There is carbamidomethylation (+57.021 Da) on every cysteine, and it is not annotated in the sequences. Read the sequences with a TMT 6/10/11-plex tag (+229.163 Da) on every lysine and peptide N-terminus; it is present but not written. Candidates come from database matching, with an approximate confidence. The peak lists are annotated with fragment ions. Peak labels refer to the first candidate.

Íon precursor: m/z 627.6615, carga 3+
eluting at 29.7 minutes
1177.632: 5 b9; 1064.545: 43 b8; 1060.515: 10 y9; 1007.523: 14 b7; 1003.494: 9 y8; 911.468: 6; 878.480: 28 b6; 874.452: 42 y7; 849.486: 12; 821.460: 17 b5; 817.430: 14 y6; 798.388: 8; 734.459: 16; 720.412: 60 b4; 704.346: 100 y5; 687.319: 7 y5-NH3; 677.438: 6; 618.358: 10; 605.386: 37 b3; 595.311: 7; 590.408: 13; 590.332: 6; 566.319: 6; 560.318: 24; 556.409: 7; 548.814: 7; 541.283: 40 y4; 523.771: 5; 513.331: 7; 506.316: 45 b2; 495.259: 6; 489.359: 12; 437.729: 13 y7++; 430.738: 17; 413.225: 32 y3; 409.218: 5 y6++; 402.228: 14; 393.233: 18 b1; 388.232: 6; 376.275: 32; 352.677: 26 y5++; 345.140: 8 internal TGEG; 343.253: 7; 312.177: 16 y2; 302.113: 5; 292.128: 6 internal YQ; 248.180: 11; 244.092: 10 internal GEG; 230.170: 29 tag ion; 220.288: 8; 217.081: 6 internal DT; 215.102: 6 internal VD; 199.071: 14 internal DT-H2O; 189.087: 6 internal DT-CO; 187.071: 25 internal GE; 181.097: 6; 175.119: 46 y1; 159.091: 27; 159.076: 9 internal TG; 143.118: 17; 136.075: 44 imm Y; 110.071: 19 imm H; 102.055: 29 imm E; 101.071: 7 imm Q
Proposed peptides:
  YIVDTGEGIYQTHR - 99%
Elemental formula: C81[13C]4H130N21[15N]O26
Precursor mass error: -0.2 ppm
Bond coverage: 13 of 13
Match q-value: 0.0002
Order not shown by the fragments: none

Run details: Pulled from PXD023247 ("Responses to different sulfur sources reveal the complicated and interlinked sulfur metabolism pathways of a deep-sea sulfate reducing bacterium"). Sample from Oceanidesulfovibrio marinus. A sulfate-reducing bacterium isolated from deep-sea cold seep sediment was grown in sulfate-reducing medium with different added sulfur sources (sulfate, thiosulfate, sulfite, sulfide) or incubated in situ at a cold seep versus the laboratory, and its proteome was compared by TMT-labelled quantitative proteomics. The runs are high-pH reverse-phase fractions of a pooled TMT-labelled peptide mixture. Cleaved with trypsin. Mass spectrometer: Q Exactive Plus. Fragmentation method: HCD.